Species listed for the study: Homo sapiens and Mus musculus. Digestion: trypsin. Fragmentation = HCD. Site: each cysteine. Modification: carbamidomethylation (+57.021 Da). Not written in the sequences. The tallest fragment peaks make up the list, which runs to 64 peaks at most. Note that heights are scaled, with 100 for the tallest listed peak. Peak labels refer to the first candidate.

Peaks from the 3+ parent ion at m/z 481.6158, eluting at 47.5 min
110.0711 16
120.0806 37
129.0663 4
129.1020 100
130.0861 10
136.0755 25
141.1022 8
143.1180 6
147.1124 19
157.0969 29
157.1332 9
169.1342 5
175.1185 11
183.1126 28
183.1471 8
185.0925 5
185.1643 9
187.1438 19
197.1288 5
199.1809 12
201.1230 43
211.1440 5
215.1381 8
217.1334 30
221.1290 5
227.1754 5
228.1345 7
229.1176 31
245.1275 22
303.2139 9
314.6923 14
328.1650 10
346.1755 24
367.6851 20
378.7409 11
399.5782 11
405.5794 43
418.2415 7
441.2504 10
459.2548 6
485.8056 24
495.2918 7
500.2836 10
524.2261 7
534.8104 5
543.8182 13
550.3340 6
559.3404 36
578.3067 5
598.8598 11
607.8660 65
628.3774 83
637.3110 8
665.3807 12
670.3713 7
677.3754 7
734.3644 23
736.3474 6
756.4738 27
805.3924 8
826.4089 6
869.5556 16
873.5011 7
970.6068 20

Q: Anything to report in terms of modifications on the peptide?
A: Nope.

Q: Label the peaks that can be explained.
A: F immonium 120.0806, y1-18 129.1020, y1-17 130.0861, y1 147.1124, internal PL-28 183.1471, internal TI-28 187.1438, internal TI-18 197.1288, a2 201.1230, internal PL 211.1440, internal TI 215.1381, internal PF-28 217.1334, b2 229.1176, internal PF 245.1275, y2 303.2139, y5^2 314.6923, internal PFT-18 328.1650, internal PFT 346.1755, y6^2 378.7409, y10^3 405.5794, y3 418.2415, y8^2 485.8056, y9-18^2 550.3340, y9^2 559.3404, y10-18^2 598.8598, y10^2 607.8660, y5 628.3774, y11^2 665.3807, y6 756.4738, y7 869.5556, y8 970.6068

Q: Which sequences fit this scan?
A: LDPFTIKPLDRK (confidence 0.99)